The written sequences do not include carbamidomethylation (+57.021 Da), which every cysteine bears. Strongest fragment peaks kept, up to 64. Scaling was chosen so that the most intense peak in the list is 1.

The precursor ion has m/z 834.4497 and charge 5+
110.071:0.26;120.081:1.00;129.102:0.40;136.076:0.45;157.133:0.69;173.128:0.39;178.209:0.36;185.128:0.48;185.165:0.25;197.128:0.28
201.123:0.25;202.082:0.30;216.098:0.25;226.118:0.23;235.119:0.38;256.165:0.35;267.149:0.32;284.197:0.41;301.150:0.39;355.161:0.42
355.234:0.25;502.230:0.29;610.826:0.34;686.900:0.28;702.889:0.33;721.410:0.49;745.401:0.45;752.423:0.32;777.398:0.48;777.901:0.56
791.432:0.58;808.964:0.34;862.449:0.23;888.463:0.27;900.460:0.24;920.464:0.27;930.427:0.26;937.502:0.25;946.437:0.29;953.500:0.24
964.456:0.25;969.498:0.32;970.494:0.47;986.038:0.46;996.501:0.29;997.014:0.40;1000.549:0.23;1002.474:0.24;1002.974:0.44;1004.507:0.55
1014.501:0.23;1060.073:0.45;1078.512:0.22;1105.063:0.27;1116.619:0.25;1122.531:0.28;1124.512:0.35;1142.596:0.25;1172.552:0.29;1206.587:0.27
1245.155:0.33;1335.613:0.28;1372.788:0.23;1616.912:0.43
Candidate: unidentified

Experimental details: The biological source of the sample is Borreliella burgdorferi. Experimental condition: run type: fraction series; strain: B31-5A4; extract: total proteome, high pH reversed-phase fractionation; fraction: fraction 14.